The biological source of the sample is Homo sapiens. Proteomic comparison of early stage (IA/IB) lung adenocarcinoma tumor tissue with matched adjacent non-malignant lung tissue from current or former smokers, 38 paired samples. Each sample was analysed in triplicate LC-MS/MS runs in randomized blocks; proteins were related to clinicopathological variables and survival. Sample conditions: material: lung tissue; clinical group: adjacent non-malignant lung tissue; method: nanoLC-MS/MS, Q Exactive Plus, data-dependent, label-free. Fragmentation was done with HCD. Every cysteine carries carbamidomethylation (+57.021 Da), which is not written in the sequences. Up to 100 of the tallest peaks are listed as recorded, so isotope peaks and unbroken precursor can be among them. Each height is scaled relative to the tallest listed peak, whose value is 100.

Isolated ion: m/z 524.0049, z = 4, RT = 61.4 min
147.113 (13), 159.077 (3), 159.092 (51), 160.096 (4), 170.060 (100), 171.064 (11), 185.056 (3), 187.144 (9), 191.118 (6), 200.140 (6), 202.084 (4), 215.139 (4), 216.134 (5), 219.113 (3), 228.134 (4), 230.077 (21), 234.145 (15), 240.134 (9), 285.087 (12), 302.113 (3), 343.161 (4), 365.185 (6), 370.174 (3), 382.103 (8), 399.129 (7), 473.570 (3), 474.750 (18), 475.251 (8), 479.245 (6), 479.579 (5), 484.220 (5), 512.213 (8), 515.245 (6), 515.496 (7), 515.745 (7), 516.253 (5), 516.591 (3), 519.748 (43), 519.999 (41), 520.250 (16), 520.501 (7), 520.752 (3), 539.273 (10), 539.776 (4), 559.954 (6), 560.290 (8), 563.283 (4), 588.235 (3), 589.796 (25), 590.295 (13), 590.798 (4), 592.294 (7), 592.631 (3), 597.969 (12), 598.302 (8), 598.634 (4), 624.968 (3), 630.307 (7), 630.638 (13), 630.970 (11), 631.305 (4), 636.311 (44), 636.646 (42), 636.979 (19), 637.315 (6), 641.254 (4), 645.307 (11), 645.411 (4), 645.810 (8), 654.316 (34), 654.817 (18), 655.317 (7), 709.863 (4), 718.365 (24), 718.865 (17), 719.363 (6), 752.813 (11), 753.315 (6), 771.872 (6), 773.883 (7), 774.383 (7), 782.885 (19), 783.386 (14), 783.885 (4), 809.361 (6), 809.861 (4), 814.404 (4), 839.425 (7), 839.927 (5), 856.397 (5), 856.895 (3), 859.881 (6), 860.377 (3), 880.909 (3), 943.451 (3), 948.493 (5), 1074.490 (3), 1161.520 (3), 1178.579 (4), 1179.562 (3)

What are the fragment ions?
[(147.113, "y1 +K"), (234.145, "y2 +S"), (365.185, "y3 +M"), (948.493, "y8"), (474.750, "y8++"), (539.273, "y9++ +E"), (1178.579, "y10 +T"), (589.796, "y10++"), (654.316, "y11++ +E"), (718.365, "y12++ +K"), (479.245, "y12+++"), (782.885, "y13++ +E"), (839.425, "y14++ +L"), (559.954, "y14+++"), (597.969, "y15+++ +N"), (636.311, "y16+++ +D"), (302.113, "b2 +WD"), (216.134, "y2-H2O"), (645.307, "y11-H2O++"), (773.883, "y13-H2O++"), (399.129, "b3-NH3"), (512.213, "b4-NH3"), (641.254, "b5-NH3"), (856.397, "b14-NH3++"), (519.748, "parent-NH3++++"), (200.140, "internal-NL-CO"), (202.084, "internal-DN-CO"), (228.134, "internal-NL"), (230.077, "internal-DN"), (343.161, "internal-DNL"), (159.092, "imm. W"), (160.096, "imm. W isotope"), (475.251, "y8++ isotope"), (479.579, "y12+++ isotope"), (519.999, "parent-NH3++++ isotope"), (520.250, "parent-NH3++++ 2nd isotope"), (520.501, "parent-NH3++++ 3rd isotope"), (539.776, "y9++ isotope"), (560.290, "y14+++ isotope"), (590.295, "y10++ isotope"), (590.798, "y10++ 2nd isotope"), (598.302, "y15+++ isotope"), (598.634, "y15+++ 2nd isotope"), (636.646, "y16+++ isotope"), (636.979, "y16+++ 2nd isotope"), (637.315, "y16+++ 3rd isotope"), (645.810, "y11-H2O++ isotope"), (654.817, "y11++ isotope"), (655.317, "y11++ 2nd isotope"), (718.865, "y12++ isotope"), (719.363, "y12++ 2nd isotope"), (774.383, "y13-H2O++ isotope"), (783.386, "y13++ isotope"), (783.885, "y13++ 2nd isotope"), (839.927, "y14++ isotope"), (856.895, "b14-NH3++ isotope")]

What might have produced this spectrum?
WDNLEKETEGLRQEMSK 99%

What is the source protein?
Apolipoprotein A-I (APOA1, P02647), residues 96 to 112.

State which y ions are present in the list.
y1, y2, y3, y8, y9, y10, y11, y12, y13, y14, y15 and y16.

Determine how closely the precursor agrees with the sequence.
Calculation gives m/z 524.0047, hence an error of +0.5 ppm.